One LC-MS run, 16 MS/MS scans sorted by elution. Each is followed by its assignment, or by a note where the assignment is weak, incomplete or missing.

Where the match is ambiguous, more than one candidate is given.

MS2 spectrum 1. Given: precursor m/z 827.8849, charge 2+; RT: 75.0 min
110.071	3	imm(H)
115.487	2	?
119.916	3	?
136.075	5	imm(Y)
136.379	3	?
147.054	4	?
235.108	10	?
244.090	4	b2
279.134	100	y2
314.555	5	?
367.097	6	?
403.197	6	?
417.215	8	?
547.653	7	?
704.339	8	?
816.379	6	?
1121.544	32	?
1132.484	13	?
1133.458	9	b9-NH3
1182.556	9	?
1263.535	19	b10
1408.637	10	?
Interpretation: ENVM(ox)YVHC(cam)TLLPY (0.55)

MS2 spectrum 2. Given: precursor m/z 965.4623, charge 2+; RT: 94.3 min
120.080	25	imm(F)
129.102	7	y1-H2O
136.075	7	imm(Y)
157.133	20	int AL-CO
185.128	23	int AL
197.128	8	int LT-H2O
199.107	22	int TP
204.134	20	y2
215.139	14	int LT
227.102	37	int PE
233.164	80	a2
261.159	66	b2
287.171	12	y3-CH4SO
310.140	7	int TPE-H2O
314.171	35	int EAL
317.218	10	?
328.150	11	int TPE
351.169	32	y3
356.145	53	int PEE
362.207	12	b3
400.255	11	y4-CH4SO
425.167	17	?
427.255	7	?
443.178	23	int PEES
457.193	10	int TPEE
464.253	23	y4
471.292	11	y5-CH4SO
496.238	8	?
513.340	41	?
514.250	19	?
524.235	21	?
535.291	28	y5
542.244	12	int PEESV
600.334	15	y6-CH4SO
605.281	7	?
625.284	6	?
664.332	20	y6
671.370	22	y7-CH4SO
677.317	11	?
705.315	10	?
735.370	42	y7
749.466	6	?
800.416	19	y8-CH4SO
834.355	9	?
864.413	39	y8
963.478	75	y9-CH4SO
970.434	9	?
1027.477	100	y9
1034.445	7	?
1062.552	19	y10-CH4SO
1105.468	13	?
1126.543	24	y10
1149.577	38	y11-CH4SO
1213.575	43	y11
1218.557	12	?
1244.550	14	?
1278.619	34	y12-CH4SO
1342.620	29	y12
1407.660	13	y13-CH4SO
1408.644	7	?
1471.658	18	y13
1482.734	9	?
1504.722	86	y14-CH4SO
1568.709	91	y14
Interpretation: FLTPEESVYEAEALM(ox)GK (0.99)

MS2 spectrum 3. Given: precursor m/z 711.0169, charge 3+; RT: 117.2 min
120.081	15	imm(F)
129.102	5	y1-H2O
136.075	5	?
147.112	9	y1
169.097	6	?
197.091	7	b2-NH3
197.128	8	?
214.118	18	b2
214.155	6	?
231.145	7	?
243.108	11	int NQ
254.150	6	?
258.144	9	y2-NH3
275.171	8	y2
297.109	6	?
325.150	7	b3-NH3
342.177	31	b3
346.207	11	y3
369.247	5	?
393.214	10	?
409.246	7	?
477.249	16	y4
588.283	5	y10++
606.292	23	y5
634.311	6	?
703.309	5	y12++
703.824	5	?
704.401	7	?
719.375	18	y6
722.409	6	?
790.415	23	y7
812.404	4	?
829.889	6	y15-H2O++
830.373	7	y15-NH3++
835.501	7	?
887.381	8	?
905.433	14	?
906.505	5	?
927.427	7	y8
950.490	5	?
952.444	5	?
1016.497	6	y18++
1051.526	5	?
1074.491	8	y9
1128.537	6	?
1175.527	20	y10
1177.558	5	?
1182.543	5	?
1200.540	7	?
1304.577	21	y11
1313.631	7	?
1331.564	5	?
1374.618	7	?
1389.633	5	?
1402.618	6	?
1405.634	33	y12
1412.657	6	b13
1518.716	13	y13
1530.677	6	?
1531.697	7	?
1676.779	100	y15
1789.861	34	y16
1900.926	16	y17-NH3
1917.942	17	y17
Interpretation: VNQIGTLTETFDAIEMAQK with a sodium ion in place of a proton (+21.982 Da); the site is not settled (0.90)

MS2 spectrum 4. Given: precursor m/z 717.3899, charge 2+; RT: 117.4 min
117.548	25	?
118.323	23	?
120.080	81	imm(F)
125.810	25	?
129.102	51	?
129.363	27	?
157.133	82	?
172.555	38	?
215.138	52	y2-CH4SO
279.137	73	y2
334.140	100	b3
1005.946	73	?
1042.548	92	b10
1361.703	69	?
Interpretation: GFEIKPEIAGLM(ox)L (0.75)

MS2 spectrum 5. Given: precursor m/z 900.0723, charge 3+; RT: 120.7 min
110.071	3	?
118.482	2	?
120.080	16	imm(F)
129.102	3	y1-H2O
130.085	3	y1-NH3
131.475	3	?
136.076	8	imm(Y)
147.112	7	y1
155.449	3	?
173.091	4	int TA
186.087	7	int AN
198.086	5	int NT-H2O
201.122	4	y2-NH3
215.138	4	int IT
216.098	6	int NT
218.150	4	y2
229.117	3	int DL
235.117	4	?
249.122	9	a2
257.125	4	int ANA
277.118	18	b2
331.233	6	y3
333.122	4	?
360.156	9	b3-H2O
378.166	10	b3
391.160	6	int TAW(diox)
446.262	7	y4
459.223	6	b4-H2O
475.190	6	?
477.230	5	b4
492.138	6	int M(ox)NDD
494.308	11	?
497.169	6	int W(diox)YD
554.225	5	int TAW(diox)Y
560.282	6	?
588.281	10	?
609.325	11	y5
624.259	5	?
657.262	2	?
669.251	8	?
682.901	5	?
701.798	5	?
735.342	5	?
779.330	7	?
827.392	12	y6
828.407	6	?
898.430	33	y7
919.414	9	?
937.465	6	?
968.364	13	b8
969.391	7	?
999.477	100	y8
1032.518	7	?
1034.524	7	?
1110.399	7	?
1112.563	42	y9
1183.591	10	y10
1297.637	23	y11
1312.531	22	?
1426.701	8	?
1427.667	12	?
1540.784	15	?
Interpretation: FETVM(ox)NDDFNTANAITAW(diox)YDLAK (0.90)

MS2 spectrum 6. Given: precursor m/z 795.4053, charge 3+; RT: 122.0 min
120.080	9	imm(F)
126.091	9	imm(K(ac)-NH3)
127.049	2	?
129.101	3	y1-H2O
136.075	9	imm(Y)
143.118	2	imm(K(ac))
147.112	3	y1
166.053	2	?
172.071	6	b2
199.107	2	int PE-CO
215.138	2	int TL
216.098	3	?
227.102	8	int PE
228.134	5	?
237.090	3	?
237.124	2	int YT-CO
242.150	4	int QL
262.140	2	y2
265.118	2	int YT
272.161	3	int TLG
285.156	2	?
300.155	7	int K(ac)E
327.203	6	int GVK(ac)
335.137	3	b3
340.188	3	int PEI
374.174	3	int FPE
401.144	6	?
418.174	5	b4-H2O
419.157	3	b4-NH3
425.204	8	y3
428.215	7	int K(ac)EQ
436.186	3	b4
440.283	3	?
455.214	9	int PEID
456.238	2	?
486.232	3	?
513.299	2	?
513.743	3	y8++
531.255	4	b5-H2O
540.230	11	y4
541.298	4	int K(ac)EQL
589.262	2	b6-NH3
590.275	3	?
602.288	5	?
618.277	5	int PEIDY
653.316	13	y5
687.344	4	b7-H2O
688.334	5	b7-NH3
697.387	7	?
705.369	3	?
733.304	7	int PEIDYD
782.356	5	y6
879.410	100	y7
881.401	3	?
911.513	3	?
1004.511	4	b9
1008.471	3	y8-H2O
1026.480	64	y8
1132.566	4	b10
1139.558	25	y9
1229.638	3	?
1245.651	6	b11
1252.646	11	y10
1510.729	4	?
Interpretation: GNYTLGVK(ac)EQLIFPEIDYDK (0.90)

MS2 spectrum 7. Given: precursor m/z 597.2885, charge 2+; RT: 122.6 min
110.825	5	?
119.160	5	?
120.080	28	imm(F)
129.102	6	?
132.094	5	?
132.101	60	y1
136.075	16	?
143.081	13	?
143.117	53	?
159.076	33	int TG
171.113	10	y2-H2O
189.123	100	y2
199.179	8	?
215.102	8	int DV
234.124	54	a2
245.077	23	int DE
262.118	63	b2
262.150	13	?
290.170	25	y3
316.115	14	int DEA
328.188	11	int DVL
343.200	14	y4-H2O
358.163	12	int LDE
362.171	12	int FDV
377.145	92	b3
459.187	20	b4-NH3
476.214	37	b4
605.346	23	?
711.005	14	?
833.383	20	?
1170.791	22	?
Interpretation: NFDVLDEATGL (0.99)

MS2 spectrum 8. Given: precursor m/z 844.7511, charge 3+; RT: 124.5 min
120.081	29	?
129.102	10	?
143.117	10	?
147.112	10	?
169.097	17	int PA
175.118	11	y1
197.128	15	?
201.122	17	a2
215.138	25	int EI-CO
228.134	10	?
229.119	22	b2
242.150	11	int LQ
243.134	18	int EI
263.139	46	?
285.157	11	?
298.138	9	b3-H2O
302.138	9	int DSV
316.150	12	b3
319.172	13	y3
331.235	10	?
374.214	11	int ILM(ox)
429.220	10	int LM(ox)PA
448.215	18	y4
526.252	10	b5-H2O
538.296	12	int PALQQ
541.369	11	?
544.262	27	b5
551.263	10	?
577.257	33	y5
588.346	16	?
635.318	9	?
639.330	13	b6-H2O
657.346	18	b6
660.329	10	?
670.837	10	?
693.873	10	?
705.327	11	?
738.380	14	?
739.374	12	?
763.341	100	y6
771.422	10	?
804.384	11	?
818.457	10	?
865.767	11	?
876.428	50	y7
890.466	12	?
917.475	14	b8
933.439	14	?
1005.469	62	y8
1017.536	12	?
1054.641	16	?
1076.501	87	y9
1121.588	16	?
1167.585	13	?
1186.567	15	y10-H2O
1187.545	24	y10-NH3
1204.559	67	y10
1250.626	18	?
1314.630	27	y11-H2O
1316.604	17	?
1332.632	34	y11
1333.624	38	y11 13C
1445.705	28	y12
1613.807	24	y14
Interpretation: IDSVEILM(ox)PALQQAELWEESGR with an M+2 precursor (0.45); IDSVEILM(ox)PALQ(deam)QAELWEESGR with an M+1 precursor (0.45)

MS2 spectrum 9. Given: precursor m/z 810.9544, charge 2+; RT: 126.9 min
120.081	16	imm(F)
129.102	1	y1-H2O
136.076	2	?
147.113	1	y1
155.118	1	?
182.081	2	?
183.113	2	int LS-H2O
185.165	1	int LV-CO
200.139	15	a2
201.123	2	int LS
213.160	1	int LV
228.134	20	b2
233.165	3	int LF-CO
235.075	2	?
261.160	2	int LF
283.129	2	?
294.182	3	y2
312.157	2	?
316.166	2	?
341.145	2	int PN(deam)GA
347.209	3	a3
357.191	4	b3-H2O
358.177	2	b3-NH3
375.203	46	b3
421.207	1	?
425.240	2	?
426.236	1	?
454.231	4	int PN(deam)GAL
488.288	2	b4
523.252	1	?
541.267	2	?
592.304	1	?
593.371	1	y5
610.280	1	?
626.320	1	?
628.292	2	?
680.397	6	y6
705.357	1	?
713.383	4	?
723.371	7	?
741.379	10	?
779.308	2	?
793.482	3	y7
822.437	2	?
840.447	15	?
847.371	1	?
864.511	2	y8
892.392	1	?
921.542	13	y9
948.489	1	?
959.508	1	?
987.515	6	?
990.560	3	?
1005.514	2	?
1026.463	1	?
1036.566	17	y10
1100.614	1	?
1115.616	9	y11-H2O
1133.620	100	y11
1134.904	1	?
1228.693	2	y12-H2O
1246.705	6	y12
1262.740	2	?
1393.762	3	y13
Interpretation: NLFLPN(deam)GALSSLVFK (0.99)

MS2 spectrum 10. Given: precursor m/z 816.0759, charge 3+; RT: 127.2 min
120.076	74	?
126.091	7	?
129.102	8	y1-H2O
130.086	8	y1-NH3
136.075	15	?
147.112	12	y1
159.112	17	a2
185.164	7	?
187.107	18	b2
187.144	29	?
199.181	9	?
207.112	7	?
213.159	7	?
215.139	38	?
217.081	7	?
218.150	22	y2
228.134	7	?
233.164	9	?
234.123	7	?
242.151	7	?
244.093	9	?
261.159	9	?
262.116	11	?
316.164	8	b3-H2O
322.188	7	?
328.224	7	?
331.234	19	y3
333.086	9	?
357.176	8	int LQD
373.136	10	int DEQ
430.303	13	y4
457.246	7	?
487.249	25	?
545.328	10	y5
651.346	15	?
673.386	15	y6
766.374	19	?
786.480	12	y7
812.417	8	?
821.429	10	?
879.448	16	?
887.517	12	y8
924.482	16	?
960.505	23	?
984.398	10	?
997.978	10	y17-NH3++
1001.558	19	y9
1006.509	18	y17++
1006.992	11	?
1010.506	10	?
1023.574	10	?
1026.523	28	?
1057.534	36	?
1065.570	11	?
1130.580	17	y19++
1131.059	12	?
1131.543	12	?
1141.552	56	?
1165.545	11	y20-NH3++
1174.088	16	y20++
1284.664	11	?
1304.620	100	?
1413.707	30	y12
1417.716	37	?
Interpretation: VSFTDEQLIENFNTLQDVLAK plus a sodium ion in place of a proton (+21.982 Da), site not determined (0.90)

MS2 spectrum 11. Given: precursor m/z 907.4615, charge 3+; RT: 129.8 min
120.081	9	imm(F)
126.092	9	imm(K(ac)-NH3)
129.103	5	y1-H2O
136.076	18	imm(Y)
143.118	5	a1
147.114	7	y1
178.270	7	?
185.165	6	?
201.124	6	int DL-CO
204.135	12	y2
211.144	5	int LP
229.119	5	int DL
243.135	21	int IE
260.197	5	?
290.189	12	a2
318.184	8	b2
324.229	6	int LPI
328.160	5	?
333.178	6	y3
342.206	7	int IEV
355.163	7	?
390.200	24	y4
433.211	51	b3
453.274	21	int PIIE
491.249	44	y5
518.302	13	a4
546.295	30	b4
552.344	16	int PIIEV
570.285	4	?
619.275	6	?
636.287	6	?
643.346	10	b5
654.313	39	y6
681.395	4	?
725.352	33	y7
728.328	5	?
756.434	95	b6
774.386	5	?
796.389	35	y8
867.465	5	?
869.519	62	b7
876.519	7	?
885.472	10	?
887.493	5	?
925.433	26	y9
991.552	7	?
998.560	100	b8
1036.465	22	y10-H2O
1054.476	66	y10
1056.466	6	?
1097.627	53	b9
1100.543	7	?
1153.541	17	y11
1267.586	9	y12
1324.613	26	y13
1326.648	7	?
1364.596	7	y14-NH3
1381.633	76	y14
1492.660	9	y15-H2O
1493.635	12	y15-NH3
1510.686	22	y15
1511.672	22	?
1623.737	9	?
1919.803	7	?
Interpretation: K(ac)FDLPIIEVIEGGNVEEAAYTGEGK (0.75); (ac)-KFDLPIIEVIEGGNVEEAAYTGEGK (0.10)

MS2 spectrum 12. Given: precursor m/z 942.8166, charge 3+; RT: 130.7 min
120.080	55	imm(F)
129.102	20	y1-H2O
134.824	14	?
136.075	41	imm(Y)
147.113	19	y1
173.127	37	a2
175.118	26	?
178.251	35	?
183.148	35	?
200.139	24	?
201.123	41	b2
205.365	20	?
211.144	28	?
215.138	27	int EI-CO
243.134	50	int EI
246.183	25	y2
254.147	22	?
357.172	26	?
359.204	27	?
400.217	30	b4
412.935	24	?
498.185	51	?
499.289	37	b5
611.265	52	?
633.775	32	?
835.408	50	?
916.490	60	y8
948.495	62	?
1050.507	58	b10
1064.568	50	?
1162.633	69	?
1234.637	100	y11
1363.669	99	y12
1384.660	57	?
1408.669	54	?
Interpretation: LSQAVMYGAEIVSIEGNFDEALEIVK with an M+1 precursor (0.90)

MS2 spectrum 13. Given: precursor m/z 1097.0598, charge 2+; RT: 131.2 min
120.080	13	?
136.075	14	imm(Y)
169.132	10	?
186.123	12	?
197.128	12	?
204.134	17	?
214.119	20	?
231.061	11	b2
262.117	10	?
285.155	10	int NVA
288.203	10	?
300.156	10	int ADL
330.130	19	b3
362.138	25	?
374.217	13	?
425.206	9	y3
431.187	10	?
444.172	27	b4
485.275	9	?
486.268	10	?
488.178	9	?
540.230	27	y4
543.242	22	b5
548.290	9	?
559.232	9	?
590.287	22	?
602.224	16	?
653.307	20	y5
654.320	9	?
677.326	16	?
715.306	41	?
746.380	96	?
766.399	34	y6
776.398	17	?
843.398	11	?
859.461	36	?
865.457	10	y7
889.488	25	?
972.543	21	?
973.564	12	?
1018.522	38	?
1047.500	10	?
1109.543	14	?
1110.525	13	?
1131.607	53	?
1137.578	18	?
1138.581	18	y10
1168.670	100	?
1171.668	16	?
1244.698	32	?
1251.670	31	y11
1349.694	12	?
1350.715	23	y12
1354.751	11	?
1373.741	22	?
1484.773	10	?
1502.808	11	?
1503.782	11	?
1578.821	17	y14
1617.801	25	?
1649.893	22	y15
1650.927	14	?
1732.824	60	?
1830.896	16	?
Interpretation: DDVNVADLVISN(deam)AVIIDYDK with an M+1 precursor (0.90)

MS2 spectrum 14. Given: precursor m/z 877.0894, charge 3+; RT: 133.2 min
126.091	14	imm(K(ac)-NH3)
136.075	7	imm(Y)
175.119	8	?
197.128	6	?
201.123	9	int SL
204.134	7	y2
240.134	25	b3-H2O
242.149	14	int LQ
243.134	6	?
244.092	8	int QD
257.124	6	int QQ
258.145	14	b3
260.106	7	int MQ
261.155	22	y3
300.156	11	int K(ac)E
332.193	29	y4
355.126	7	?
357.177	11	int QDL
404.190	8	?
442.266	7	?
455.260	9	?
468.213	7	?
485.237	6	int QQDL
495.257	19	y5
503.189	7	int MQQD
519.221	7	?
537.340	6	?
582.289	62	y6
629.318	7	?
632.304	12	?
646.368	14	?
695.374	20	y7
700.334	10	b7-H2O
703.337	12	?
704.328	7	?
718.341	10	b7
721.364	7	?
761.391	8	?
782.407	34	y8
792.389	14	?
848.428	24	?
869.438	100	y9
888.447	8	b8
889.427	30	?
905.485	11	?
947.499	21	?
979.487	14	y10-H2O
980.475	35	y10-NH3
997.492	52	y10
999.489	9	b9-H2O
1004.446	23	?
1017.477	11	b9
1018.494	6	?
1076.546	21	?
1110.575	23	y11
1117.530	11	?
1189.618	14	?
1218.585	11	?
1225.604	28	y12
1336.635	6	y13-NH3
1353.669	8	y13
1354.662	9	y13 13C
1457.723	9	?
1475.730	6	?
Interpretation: GSLMDTLK(ac)EMQQDLQSSISYAGGK (0.90)

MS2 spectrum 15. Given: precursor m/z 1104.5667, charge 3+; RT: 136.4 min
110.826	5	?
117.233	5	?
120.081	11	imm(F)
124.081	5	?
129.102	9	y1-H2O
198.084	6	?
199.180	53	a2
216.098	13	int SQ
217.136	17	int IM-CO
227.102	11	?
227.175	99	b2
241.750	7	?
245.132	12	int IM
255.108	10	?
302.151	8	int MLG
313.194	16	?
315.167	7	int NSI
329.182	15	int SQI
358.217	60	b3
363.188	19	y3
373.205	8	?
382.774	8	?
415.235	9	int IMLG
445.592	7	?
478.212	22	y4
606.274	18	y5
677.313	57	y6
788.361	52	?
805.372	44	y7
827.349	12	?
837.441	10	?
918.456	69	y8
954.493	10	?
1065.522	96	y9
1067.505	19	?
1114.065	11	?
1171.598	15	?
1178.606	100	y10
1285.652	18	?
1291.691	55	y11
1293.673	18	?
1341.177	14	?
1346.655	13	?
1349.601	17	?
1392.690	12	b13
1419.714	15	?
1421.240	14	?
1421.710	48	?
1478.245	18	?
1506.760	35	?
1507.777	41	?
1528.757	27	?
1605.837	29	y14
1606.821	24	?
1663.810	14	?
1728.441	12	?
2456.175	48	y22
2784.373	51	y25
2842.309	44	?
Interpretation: IIMLGSQIDDNVANSIVSQLLFLQAQDSEK + a sodium ion in place of a proton (+21.982 Da) (site open) (0.90)

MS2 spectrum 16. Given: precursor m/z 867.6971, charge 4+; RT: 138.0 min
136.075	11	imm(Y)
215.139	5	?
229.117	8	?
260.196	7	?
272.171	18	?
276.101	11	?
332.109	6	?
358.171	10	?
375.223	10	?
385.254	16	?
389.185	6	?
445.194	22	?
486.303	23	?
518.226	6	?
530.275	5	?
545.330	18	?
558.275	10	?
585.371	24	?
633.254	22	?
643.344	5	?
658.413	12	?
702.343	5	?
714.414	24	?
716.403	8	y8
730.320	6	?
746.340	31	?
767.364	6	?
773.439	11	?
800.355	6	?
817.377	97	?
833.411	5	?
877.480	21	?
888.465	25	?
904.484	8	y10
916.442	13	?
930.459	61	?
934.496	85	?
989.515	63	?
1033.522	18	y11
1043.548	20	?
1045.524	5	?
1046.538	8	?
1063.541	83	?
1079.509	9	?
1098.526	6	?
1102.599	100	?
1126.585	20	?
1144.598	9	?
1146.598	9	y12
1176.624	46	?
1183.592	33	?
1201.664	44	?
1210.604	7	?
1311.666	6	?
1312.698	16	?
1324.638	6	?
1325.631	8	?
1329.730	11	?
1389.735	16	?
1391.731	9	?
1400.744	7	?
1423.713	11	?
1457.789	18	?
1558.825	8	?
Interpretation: ALFSDSLATIVGSVFGTTTTTSYIESTSGVAVGAR with an M+1 precursor (0.55)

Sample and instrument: Organism: Staphylococcus aureus. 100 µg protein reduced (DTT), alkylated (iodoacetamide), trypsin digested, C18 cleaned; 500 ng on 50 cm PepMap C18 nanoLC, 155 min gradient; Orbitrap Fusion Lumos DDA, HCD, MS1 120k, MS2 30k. Proteins were digested with trypsin. Spectrometer: Orbitrap Fusion Lumos.